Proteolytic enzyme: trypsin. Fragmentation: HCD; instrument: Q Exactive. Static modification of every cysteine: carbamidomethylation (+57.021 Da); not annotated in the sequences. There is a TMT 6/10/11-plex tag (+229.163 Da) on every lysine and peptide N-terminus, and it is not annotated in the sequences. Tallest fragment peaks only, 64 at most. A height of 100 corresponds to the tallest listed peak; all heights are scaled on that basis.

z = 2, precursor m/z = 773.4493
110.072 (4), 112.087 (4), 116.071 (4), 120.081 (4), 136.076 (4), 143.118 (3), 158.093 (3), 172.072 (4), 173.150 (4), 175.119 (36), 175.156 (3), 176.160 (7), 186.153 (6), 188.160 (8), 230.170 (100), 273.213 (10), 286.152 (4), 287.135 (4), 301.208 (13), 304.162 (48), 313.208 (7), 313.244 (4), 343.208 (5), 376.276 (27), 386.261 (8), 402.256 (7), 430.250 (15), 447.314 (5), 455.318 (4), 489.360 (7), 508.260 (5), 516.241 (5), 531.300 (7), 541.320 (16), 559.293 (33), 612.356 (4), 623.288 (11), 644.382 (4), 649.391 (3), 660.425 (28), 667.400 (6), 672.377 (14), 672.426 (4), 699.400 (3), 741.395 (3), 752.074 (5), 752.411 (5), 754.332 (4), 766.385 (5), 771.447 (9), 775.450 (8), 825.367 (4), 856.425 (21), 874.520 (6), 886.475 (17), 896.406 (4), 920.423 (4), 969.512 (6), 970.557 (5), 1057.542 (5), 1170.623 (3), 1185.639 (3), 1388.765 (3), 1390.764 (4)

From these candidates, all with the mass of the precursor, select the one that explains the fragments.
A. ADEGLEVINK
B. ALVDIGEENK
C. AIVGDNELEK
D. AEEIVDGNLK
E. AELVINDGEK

Candidate D.

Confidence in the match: 99%
Assigned peaks: whole tag 230.170, b3 559.293, y4 660.425, y1 376.276, b6 886.475, b2 430.250, b4 672.377, b1 301.208, a1 273.213, b5 771.447, y5 775.450, a3 531.300, a2 402.256, y2 489.360, y6 874.520, b8 1057.542, a4 644.382, b9 1170.623